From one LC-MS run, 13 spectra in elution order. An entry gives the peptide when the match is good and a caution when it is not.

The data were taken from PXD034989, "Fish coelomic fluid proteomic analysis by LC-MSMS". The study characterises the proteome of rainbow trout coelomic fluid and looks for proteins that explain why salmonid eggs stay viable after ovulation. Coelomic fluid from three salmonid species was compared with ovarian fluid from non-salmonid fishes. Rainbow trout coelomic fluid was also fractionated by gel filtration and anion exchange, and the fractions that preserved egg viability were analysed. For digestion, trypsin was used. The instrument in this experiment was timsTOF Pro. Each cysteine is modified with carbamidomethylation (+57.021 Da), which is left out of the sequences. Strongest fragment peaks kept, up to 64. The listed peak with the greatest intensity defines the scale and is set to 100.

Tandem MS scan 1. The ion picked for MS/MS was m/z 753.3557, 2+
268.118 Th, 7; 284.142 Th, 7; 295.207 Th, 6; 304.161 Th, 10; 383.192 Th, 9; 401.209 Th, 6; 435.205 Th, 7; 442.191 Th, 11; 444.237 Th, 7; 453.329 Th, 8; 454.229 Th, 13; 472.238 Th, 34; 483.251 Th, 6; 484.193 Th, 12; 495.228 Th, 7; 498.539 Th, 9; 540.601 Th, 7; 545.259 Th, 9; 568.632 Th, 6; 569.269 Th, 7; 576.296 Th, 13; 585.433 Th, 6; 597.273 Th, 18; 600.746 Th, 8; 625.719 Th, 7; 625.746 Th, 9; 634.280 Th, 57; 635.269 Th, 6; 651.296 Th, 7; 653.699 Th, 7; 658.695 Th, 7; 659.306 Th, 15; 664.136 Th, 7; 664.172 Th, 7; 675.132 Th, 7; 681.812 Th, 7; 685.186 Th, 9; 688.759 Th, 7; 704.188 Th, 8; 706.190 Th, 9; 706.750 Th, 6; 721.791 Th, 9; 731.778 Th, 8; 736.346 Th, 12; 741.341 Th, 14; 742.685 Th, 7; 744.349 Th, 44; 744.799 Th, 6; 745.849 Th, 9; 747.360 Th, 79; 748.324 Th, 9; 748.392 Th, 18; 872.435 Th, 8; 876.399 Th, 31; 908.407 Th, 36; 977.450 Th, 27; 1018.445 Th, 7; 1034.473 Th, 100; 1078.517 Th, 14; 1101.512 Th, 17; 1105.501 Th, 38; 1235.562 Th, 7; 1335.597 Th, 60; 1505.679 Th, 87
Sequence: AVTEAGTELSNEER (99%)
Chemical formula: C60H100N18O27
Mass error: -2.4 ppm
Explained intensity: 51%
Backbone bonds with an ion: 8 of 13
Neutral mass: 1504.697 Da
Order not fixed by the main ion series: A1-V2, T3-E4, S10-E12, E13-R14
Peak assignments:
| m/z | ion |
|---|---|
| 1034.473 | y9 |
| 747.360 | y6 |
| 1335.597 | y12 |
| 634.280 | y5 |
| 744.349 | parent-H2O²⁺ |
| 1105.501 | y10 |
| 472.238 | b5 |
| 876.399 | y7 |
| 977.450 | y8 |
| 659.306 | y12-H2O²⁺ |
| 741.341 | b8-H2O |
| 454.229 | b5-H2O |
| 304.161 | y2 |
| 383.192 | b4-H2O |
| 872.435 | b9 |
| 401.209 | b4 |

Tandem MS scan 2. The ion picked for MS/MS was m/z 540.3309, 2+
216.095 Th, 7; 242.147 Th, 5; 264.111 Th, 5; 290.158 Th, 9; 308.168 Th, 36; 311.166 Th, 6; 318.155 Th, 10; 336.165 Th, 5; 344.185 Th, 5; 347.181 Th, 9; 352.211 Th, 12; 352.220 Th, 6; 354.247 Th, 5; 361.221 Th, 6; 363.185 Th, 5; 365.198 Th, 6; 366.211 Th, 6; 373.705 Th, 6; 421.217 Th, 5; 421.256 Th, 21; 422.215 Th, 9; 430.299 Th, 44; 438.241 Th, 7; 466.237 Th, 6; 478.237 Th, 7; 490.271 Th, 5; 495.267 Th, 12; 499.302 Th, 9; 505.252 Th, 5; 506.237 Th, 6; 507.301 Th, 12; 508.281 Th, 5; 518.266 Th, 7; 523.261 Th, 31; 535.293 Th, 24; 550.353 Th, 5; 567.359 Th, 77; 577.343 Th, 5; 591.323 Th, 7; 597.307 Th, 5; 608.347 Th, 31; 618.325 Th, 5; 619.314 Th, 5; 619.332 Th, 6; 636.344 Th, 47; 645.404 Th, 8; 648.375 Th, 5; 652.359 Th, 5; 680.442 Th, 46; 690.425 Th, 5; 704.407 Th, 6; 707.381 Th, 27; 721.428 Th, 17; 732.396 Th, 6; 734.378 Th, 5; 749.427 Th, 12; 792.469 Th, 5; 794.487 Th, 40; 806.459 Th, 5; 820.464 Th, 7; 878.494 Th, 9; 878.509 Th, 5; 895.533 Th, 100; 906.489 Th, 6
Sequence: ALTNLHGLLK (99%)
Chemical formula: C49H86N14O13
Mass error: -2.4 ppm
Explained intensity: 48%
Backbone bonds with an ion: 7 of 9
Neutral mass: 1078.647 Da
Order not fixed by the main ion series: A1-L2, L9-K10
Peak assignments:
| m/z | ion |
|---|---|
| 895.533 | y8 |
| 567.359 | y5 |
| 680.442 | y6 |
| 430.299 | y4 |
| 794.487 | y7 |
| 308.168 | internal-LHG |
| 707.381 | b7 |
| 421.256 | internal-LHGL |
| 422.215 | internal-NLHG |
| 820.464 | b8 |
| 466.237 | internal-TNLH |
| 878.509 | y8-NH3 |
| 792.469 | a8 |

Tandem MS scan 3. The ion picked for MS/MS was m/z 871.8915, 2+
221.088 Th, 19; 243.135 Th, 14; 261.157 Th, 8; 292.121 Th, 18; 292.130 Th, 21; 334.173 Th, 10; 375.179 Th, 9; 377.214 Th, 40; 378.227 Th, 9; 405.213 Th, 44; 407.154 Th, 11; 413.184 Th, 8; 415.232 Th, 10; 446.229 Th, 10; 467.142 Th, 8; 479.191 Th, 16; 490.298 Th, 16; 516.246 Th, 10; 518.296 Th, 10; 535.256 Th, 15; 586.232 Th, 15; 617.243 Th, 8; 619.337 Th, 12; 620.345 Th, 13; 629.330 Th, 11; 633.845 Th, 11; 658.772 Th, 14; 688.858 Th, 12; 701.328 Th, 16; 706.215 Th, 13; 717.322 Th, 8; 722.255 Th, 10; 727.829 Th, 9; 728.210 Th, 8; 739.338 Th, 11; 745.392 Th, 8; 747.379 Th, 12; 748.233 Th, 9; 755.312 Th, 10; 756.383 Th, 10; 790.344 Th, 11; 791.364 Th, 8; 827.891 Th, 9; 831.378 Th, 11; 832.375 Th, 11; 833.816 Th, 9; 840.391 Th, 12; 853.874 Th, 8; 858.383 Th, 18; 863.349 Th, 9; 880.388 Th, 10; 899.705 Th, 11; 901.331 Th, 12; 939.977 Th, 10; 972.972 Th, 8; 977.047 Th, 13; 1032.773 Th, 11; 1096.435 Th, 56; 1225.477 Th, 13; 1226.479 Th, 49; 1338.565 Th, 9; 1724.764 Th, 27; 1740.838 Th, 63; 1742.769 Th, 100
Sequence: YGALLEGCDQETVCK (90%)
Chemical formula: C72H115N19O27S2
Mass error: +1.9 ppm
Explained intensity: 35%
Backbone bonds with an ion: 6 of 14
Neutral mass: 1741.768 Da
Order not fixed by the main ion series: G7-K15
Peak assignments:
| m/z | ion |
|---|---|
| 1742.769 | parent |
| 1096.435 | y9 |
| 405.213 | b4 |
| 377.214 | a4 |
| 292.130 | b3 |
| 221.088 | b2 |
| 490.298 | a5 |
| 1225.477 | y10 |
| 790.344 | y14²⁺ |
| 629.330 | b6-H2O |
| 518.296 | b5 |
| 1338.565 | y11 |
| 717.322 | y12-H2O²⁺ |

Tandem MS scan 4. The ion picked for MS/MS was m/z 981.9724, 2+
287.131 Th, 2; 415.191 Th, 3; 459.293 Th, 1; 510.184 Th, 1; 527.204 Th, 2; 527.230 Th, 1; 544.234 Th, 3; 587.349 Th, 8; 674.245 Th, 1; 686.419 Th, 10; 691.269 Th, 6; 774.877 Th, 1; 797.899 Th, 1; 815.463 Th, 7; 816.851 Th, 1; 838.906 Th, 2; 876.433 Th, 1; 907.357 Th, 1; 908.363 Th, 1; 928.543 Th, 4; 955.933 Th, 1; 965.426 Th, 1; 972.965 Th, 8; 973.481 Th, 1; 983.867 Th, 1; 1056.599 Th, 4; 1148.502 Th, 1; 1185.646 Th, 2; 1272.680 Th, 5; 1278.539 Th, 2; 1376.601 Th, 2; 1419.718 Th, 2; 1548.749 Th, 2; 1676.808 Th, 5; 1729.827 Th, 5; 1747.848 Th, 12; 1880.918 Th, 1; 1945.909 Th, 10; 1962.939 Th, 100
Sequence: SQAQEM(+15.99)SEQLEVQAGALK (99%)
Chemical formula: C80H135N23O32S
Mass error: -3.1 ppm
Explained intensity: 89%
Backbone bonds with an ion: 12 of 17
Neutral mass: 1961.930 Da
Order not fixed by the main ion series: S1-Q2, A14-K18
Peak assignments:
| m/z | ion |
|---|---|
| 1962.939 | parent |
| 1747.848 | y16 |
| 686.419 | y7 |
| 972.965 | parent-H2O²⁺ |
| 587.349 | y6 |
| 815.463 | y8 |
| 691.269 | b6 |
| 1676.808 | y15 |
| 1729.827 | y16-H2O |
| 1272.680 | y12 |
| 928.543 | y9 |
| 1056.599 | y10 |
| 415.191 | b4 |
| 544.234 | b5 |
| 287.131 | b3 |
| 838.906 | y15²⁺ |
| 1185.646 | y11 |
| 527.204 | b5-NH3 |
| 1376.601 | b12 |
| 1419.718 | y13 |
| 1548.749 | y14 |
| 459.293 | y5 |
| 674.245 | b6-NH3 |
| 1148.502 | b10 |
| 774.877 | y14²⁺ |
| 908.363 | b8 M+1 |
| 907.357 | b8 |

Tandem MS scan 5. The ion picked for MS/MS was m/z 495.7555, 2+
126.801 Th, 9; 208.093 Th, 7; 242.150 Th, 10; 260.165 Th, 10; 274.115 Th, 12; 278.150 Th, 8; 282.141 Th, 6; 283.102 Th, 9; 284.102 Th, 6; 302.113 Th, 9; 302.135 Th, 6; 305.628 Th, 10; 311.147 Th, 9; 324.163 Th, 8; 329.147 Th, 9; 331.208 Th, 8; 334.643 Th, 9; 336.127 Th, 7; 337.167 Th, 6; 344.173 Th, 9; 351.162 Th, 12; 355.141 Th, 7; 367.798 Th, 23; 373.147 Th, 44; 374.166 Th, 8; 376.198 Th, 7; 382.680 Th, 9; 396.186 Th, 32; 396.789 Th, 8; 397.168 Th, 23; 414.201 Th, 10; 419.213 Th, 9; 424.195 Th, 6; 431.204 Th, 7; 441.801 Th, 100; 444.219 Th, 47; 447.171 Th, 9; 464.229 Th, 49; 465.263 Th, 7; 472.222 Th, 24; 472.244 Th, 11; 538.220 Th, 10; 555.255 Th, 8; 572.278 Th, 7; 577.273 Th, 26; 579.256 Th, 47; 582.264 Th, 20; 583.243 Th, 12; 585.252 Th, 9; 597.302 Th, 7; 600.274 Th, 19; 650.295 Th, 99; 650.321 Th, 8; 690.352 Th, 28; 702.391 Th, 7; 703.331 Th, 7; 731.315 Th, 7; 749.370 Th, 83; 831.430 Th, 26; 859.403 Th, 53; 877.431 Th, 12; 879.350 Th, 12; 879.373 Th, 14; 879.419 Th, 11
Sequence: IQVADWMK (98%)
Chemical formula: C45H71N11O12S
Mass error: -4.0 ppm
Explained intensity: 36%
Backbone bonds with an ion: 6 of 7
Neutral mass: 989.496 Da
Order not fixed by the main ion series: M7-K8
Peak assignments:
| m/z | ion |
|---|---|
| 650.295 | y5 |
| 749.370 | y6 |
| 859.403 | y7-H2O |
| 464.229 | y3 |
| 579.256 | y4 |
| 373.147 | internal-ADW |
| 877.431 | y7 |
| 414.201 | internal-QVAD |
| 242.150 | b2 |
| 278.150 | y2 |

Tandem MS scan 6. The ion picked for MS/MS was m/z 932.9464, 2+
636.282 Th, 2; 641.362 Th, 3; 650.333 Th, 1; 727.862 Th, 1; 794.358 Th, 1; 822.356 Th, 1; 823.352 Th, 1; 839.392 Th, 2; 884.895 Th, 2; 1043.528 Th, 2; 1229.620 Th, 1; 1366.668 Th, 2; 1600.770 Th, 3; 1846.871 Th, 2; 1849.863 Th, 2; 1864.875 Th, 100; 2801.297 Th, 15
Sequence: TYFSHWSDLSPGSGPVK (90%)
Chemical formula: C86H121N21O26
Mass error: -0.5 ppm
Explained intensity: 82%
Backbone bonds with an ion: 5 of 16
Neutral mass: 1863.878 Da
Order not fixed by the main ion series: T1-Y2, F3-S4, S7-S10, P11-K17
Peak assignments:
| m/z | ion |
|---|---|
| 1864.875 | parent |
| 641.362 | y7 |
| 1600.770 | y15 |
| 1043.528 | y11 |
| 1366.668 | y13 |
| 636.282 | b5 |
| 1229.620 | y12 |
| 794.358 | a6 |
| 822.356 | b6 |

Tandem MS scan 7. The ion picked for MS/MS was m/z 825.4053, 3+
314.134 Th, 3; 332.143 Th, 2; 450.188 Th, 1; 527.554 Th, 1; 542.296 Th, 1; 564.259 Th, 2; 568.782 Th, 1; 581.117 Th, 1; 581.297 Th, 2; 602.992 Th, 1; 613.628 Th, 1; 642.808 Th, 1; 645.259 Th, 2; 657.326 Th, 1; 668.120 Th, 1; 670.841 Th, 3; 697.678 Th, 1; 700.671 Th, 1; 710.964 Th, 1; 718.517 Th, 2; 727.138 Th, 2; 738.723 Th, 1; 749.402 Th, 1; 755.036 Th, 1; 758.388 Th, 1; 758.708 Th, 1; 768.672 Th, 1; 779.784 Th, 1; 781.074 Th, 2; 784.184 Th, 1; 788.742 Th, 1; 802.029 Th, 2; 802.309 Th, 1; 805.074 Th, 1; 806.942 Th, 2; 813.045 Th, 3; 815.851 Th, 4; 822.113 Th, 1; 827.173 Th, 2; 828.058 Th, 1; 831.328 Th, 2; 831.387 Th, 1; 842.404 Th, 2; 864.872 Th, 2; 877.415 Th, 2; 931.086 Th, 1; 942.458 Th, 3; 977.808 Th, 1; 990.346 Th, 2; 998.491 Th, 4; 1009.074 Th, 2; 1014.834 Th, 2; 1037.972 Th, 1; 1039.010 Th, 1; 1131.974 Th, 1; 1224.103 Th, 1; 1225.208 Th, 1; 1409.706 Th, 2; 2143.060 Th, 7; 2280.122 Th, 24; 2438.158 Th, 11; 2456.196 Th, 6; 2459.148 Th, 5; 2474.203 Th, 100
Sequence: GHHFLSITGDKFHSDTIESAFK (90%)
Chemical formula: C112H164N30O34
Mass error: -3.5 ppm
Explained intensity: 60%
Backbone bonds with an ion: 6 of 21
Neutral mass: 2473.194 Da
Order not fixed by the main ion series: G1-H2, L5-D10, K11-F12, H13-I17, E18-K22
Peak assignments:
| m/z | ion |
|---|---|
| 2474.203 | parent |
| 2280.122 | y20 |
| 2143.060 | y19 |
| 998.491 | y18²⁺ |
| 314.134 | b3-H2O |
| 670.841 | b12²⁺ |
| 1409.706 | y12 |
| 581.297 | y5 |
| 564.259 | y5-NH3 |
| 332.143 | b3 |
| 831.387 | b15-H2O²⁺ |

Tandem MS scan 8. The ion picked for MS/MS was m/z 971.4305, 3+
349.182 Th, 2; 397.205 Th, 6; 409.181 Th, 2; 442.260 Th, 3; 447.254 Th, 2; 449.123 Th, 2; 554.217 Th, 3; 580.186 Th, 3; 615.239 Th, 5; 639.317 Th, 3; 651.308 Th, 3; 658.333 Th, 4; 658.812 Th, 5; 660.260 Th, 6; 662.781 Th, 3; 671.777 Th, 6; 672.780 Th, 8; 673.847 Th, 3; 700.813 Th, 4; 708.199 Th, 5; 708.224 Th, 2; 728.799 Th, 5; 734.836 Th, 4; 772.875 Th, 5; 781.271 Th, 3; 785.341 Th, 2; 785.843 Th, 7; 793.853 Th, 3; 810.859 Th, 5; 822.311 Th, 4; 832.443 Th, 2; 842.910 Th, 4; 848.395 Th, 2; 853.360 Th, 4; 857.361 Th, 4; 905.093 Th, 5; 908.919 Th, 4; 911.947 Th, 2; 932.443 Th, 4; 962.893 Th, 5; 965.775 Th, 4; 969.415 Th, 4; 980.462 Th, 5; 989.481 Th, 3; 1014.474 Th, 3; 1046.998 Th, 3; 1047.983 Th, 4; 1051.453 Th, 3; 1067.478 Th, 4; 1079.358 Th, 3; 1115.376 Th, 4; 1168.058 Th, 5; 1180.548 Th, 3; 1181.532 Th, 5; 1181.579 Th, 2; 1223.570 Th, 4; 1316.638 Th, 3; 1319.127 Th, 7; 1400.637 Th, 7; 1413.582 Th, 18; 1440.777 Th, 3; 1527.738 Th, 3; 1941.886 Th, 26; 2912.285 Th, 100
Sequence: DCSSEELDHGVLAVGYGFEGEDVDGKK (90%)
Chemical formula: C123H186N32O48S
Mass error: -4.2 ppm
Explained intensity: 46%
Backbone bonds with an ion: 9 of 26
Neutral mass: 2911.270 Da
Order not fixed by the main ion series: D1-C2, S3-E6, L7-V11, G17-V23, D24-K27
Peak assignments:
| m/z | ion |
|---|---|
| 2912.285 | parent |
| 1413.582 | b13 |
| 1400.637 | y13 |
| 1319.127 | y25²⁺ |
| 671.777 | b12²⁺ |
| 980.462 | y19-NH3²⁺ |
| 615.239 | b11²⁺ |
| 965.775 | parent-NH3³⁺ |
| 1223.570 | y23-NH3²⁺ |
| 700.813 | y13²⁺ |
| 662.781 | b12-H2O²⁺ |
| 1180.548 | y11 |
| 447.254 | y4 |
| 785.341 | b15²⁺ |
| 911.947 | y18-NH3²⁺ |
| 708.224 | b6 |

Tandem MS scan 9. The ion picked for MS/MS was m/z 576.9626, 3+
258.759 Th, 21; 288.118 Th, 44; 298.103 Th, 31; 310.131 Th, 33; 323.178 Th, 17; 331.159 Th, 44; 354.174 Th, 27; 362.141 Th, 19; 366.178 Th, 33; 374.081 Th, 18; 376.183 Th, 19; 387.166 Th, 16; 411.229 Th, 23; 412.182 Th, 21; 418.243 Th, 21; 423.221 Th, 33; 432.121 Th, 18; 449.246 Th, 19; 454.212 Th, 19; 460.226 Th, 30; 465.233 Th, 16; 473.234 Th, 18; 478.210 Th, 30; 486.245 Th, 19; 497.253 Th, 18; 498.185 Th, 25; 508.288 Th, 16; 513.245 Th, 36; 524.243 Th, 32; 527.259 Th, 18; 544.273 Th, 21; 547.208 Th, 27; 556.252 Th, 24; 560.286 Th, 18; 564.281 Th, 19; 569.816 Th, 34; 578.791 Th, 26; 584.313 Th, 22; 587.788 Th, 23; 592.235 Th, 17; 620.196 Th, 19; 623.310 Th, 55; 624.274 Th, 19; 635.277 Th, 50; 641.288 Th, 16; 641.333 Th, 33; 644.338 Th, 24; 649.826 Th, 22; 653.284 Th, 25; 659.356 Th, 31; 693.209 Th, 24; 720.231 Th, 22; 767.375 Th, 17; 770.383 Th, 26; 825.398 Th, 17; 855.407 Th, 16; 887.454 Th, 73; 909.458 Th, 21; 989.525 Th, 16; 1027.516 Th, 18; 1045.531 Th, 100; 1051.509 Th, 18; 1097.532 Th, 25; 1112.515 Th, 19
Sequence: ALADALEGTVEHVFEK (90%)
Chemical formula: C77H121N19O26
Mass error: -4.1 ppm
Explained intensity: 32%
Backbone bonds with an ion: 6 of 15
Neutral mass: 1727.866 Da
Order not fixed by the main ion series: A1-A5, G8-T9, V10-E11, H12-V13, F14-K16
Peak assignments:
| m/z | ion |
|---|---|
| 1045.531 | y9 |
| 887.454 | y7 |
| 288.118 | internal-EGT |
| 513.245 | internal-EHVF |
| 366.178 | internal-VEH |
| 423.221 | y3 |
| 641.333 | y5-H2O |
| 659.356 | y5 |
| 770.383 | y6-H2O |
| 578.791 | y10-H2O²⁺ |
| 644.338 | y11²⁺ |
| 587.788 | y10²⁺ |
| 376.183 | internal-VFE |
| 486.245 | y8-NH3²⁺ |
| 1027.516 | y9-H2O |

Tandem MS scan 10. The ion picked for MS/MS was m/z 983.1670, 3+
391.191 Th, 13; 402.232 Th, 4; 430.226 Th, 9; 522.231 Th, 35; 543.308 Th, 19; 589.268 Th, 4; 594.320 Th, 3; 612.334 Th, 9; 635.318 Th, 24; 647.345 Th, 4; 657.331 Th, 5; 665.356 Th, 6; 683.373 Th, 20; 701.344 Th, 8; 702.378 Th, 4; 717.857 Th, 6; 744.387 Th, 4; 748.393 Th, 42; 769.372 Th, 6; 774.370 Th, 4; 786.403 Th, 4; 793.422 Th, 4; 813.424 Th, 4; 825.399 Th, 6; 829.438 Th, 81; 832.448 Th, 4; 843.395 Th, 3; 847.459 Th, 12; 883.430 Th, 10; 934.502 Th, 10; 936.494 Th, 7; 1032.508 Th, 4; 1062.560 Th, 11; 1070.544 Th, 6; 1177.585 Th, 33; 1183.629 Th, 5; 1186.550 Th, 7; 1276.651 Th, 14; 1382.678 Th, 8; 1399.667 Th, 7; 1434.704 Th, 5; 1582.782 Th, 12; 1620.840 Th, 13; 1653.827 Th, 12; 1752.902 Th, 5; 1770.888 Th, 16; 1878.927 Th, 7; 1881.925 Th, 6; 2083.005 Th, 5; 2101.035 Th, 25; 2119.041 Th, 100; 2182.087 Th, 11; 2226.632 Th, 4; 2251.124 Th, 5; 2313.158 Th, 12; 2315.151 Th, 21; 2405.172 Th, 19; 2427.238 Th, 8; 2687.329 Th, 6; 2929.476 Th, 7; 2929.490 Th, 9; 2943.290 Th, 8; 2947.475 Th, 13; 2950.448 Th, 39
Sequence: STLQLSAQPGSLCGLSAVDQSVLIMESR (99%)
Chemical formula: C123H211N35O44S2
Mass error: +0.0 ppm
Explained intensity: 71%
Backbone bonds with an ion: 15 of 27
Neutral mass: 2946.479 Da
Order not fixed by the main ion series: S1-Q4, S6-Q8, P9-S11, C13-L15, S16-A17, E26-R28
Peak assignments:
| m/z | ion |
|---|---|
| 2119.041 | y20 |
| 829.438 | b8 |
| 748.393 | y6 |
| 522.231 | y4 |
| 1177.585 | y10 |
| 2101.035 | b21 |
| 635.318 | y5 |
| 683.373 | b7-H2O |
| 2405.172 | y23 |
| 543.308 | b5 |
| 1770.888 | b18 |
| 1276.651 | y11 |
| 391.191 | y3 |
| 2947.475 | parent |
| 2313.158 | b23 |
| 1582.782 | b16-H2O |
| 1653.827 | b17-H2O |
| 847.459 | y7 |
| 2182.087 | b22-H2O |
| 1062.560 | y9 |
| 934.502 | y8 |
| 430.226 | b4 |
| 612.334 | b6-H2O |
| 1382.678 | b14-H2O |
| 717.857 | y13²⁺ |
| 1070.544 | b11 |
| 1183.629 | b12 |
| 2083.005 | b21-H2O |
| 1434.704 | y13 |
| 1752.902 | b18-H2O |
| 402.232 | a4 |

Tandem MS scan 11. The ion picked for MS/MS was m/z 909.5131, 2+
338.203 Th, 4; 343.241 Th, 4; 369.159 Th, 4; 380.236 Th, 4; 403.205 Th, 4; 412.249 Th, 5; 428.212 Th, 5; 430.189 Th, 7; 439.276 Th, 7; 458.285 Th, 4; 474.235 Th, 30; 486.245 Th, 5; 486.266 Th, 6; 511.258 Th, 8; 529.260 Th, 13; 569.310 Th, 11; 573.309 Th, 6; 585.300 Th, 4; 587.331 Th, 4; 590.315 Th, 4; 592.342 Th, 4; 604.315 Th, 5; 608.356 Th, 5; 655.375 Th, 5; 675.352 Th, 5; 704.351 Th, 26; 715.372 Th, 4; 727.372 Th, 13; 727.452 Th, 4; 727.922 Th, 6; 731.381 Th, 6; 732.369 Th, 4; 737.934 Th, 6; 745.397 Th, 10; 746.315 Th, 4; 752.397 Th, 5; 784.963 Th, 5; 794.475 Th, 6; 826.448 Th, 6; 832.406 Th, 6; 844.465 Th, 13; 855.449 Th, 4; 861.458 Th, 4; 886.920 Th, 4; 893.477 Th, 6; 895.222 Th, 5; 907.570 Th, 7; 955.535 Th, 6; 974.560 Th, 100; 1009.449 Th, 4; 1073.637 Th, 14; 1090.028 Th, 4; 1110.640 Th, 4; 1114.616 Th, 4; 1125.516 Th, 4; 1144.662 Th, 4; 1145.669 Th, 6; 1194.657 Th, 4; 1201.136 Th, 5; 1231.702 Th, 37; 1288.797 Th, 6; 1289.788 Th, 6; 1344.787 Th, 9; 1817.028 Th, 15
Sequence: TMLQLSAVPLINNYIK (65%) or TMLQISAVPLINNYIK (25%)
I/L variants: identical fragment masses.
Neutral mass: 1817.012 Da
Peak assignments, assuming the first:
| m/z | ion |
|---|---|
| 974.560 | y8 |
| 1231.702 | y11 |
| 474.235 | b4 |
| 1073.637 | y9 |
| 727.372 | b7-H2O |
| 844.465 | b8 |
| 569.310 | b5-H2O |
| 745.397 | b7 |
| 1344.787 | y12 |
| 826.448 | b8-H2O |
| 727.922 | y13-H2O²⁺ |
| 784.963 | y14-NH3²⁺ |
| 587.331 | b5 |
| 715.372 | internal-PLINNY |
| 1144.662 | y10 |

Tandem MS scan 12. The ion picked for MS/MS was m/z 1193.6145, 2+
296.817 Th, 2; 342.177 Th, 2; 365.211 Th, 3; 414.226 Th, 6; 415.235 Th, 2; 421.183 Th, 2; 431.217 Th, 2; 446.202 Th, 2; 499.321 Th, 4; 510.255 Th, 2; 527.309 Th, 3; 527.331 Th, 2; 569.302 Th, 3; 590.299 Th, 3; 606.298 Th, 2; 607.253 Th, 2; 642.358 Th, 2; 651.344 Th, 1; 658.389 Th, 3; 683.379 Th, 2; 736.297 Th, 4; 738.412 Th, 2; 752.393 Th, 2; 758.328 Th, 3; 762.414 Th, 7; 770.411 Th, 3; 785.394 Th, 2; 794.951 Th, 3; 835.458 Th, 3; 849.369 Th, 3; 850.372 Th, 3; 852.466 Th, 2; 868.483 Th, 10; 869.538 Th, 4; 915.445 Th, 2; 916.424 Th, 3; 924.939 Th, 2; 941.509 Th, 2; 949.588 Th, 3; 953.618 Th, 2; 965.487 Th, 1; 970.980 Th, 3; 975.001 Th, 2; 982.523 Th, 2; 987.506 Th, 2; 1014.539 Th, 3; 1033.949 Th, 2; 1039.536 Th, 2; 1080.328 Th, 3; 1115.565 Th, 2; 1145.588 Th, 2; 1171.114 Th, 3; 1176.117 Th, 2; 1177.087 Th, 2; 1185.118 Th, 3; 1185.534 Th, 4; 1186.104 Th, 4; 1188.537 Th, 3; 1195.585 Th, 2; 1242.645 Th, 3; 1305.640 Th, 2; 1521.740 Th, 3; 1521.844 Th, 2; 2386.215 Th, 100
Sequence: VSQVINQVNVLTELLEEGNCK (90%)
Chemical formula: C101H172N28O36S
Mass error: -2.7 ppm
Explained intensity: 54%
Backbone bonds with an ion: 9 of 20
Neutral mass: 2385.214 Da
Order not fixed by the main ion series: V1-V4, N6-V8, L11-L14, E17-G18, N19-K21
Peak assignments:
| m/z | ion |
|---|---|
| 2386.215 | parent |
| 868.483 | b8 |
| 414.226 | b4 |
| 499.321 | a5 |
| 736.297 | y6 |
| 1185.118 | parent-NH3²⁺ |
| 527.309 | b5 |
| 849.369 | y7 |
| 850.372 | y7 M+1 |
| 982.523 | b9 |
| 607.253 | y5 |
| 752.393 | b7-NH3 |
| 421.183 | y3 |
| 1305.640 | y11 |
| 965.487 | b9-NH3 |

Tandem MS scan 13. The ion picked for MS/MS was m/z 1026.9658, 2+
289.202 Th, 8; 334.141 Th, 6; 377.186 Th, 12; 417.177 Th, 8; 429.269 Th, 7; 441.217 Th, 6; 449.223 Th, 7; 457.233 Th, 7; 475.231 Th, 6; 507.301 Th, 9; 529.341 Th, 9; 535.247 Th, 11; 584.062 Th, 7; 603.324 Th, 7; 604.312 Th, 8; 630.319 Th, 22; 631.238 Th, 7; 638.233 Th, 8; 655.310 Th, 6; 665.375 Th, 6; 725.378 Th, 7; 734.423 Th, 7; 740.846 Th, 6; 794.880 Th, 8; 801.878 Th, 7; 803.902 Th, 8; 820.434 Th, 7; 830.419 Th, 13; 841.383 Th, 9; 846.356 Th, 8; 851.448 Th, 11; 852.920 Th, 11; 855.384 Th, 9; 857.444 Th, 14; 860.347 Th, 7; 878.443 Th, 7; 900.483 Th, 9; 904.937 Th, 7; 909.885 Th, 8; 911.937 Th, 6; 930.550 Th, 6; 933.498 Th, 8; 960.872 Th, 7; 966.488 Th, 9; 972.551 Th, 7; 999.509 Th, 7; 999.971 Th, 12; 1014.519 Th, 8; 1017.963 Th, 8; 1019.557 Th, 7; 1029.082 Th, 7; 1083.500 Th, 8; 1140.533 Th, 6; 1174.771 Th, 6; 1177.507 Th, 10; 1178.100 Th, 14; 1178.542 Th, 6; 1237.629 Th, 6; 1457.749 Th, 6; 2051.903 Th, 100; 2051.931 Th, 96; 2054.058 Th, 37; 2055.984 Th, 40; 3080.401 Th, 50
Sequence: NVYASLLDDGM(+15.99)FCAGYLK (60%)
Neutral mass: 2051.917 Da
Peak assignments:
| m/z | ion |
|---|---|
| 630.319 | b6-H2O |
| 377.186 | b3 |
| 535.247 | b5 |
| 1177.507 | y10 |
| 841.383 | y7-NH3 |
| 1017.963 | parent-H2O²⁺ |